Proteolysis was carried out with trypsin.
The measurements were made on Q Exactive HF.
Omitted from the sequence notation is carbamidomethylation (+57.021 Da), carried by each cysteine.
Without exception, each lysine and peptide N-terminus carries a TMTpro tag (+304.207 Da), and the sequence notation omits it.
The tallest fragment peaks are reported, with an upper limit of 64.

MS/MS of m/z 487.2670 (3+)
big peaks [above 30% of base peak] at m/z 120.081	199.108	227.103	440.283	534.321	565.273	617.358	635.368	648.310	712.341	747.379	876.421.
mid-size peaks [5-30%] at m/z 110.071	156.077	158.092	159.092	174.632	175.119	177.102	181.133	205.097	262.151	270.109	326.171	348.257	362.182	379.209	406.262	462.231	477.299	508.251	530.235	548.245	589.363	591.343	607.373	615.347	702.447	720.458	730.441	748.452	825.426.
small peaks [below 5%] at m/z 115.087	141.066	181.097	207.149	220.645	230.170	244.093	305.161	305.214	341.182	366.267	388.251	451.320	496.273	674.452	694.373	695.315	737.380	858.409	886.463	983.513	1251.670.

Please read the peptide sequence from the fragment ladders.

From precursor m/z 487.2670 and charge 3+, the neutral mass comes to 1458.779 Da.

y-ion ladder, read starting at the C-terminus, from H2O plus a proton (19.018):
y1 175.119: +156.101 = R
y3 379.209: +204.090 = possibly F + G (order not shown)
y4 508.251: +129.042 = E
y5 565.273: +57.022 = G
y6 712.341: +147.068 = F
y7 825.426: +113.085 = L/I
Interval from the last y ion to the full peptide (MH+): 634.36 = residues not identified by this step

In the b series, reading runs from the N-terminus and begins at a proton (1.007):
b1 406.262: +405.255 = T with the terminal +304.21
b2 477.299: +71.037 = A
b3 534.321: +57.022 = G
b4 635.368: +101.047 = T
b5 748.452: +113.084 = L/I

That gives TAGTLFGE<204.090>R; these steps do not settle the rest. Mass does not tell L from I, so L stands for either.

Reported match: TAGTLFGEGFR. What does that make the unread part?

204.090 Da is GF, whose residues add up to 204.090.
The whole peptide comes to 1458.779 Da, against 1458.779 measured.

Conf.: almost certain
Ions assigned: 120.081 immonium F; 565.273 y5; 712.341 y6; 635.368 b4; 617.358 b4-H2O; 534.321 b3; 748.452 b5; 379.209 y3; 175.119 y1; 607.373 a4; 406.262 b1; 477.299 b2; 508.251 y4; 730.441 b5-H2O; 825.426 y7; 158.092 y1-NH3; 177.102 internal-FG-CO; 720.458 a5; 205.097 internal-FG; 362.182 y3-NH3; 548.245 y5-NH3; 305.161 y2-NH3; 305.214 whole tag; 695.315 y6-NH3; 244.093 internal-GEG